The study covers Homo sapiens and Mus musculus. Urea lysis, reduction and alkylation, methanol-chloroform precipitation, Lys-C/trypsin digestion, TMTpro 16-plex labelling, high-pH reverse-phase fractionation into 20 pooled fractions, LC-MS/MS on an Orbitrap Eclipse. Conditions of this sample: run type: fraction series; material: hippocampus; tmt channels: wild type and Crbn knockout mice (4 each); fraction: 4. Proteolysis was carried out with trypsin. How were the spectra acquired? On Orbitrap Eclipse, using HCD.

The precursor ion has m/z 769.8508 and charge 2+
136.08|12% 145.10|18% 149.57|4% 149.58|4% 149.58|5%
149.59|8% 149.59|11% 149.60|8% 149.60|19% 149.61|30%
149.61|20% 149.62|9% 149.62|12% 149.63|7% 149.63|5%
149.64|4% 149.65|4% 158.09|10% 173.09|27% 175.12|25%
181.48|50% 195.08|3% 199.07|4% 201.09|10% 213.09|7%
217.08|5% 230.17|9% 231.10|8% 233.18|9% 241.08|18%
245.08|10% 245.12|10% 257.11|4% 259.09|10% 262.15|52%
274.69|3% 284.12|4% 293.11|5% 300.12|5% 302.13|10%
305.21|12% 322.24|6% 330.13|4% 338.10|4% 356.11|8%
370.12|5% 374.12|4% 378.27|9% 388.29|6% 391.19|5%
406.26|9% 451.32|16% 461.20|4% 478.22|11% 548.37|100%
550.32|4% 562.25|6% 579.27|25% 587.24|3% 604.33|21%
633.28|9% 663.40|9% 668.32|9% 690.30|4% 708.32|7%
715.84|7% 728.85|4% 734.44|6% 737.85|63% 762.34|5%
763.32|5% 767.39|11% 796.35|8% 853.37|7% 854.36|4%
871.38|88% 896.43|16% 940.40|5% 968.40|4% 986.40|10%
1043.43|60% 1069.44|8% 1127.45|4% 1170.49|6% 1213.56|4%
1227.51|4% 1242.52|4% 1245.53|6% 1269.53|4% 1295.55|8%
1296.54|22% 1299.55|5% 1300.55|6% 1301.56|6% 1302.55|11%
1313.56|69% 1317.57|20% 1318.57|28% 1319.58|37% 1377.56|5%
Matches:
- (+304.21)-TM(+15.99)DYETSESR | near certain, 99%
PTMs: a TMTpro tag on the N-terminus and oxidation on M2; Formula: C56[13C]7H100N14[15N]2O26S; Precursor error: -1.3 ppm; Matched intensity: 33%; Backbone bonds with an ion: 9 of 9; Order taken from the database: none
Peak assignments: 136.08 (immonium Y) | 158.09 (y1-NH3) | 175.12 (y1) | 245.12 (y2-NH3) | 262.15 (y2) | 305.21 (tag ion) | 378.27 (a1) | 391.19 (y3) | 406.26 (b1) | 461.20 (y4-NH3) | 478.22 (y4) | 562.25 (y5-NH3) | 579.27 (y5) | 604.33 (b3-CH4SO) | 668.32 (b3) | 690.30 (y6-H2O) | 708.32 (y6) | 737.85 (prec-CH4SO++) | 767.39 (b4-CH4SO) | 853.37 (y7-H2O) | 854.36 (y7-NH3) | 871.38 (y7) | 896.43 (b5-CH4SO) | 968.40 (y8-H2O) | 986.40 (y8) | 1069.44 (y9-CH4SO) | 1213.56 (b8-CH4SO)